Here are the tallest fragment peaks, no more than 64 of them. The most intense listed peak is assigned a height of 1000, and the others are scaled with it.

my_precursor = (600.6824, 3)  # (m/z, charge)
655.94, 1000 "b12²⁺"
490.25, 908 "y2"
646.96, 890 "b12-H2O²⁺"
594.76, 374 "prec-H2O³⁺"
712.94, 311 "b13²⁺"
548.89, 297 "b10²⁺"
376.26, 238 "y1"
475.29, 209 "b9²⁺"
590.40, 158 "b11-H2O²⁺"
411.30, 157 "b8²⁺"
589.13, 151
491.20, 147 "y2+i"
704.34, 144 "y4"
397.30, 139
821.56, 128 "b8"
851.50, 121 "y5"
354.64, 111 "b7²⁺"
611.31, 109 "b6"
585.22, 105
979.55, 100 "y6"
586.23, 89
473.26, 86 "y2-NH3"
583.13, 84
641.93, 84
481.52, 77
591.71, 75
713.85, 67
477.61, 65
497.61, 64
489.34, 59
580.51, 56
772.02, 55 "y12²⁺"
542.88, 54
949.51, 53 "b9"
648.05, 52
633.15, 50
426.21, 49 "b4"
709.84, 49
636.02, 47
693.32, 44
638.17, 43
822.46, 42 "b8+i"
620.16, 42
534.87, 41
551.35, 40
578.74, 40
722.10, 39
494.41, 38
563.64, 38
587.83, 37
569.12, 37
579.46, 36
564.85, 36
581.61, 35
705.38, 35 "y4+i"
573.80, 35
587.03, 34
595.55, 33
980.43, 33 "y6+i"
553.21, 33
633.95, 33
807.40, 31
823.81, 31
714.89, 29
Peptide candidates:
  TRPAANPIQFTLNK[+229.1629] (99%)
Modifications: a TMT 6/10/11-plex tag on K14
Elemental formula: C78[13C]4H135N22[15N]O22
Theoretical neutral mass: 1799.0257 Da
Precursor mass error: -0.2 ppm
Share of listed intensity explained: 73%
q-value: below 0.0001
Species: Homo sapiens

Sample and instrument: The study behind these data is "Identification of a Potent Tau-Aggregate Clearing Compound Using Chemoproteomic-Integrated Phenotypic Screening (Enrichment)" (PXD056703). The sample was sourced from Homo sapiens. Sample details: strain: SH-SY5Y; material: cell lysate; extract: streptavidin enrichment of probe-labelled proteins. The peptides come from proteins digested with trypsin. Spectra were recorded on Orbitrap Fusion Lumos using CID fragmentation. Low-resolution MS/MS; allow 0.5 m/z on fragment masses.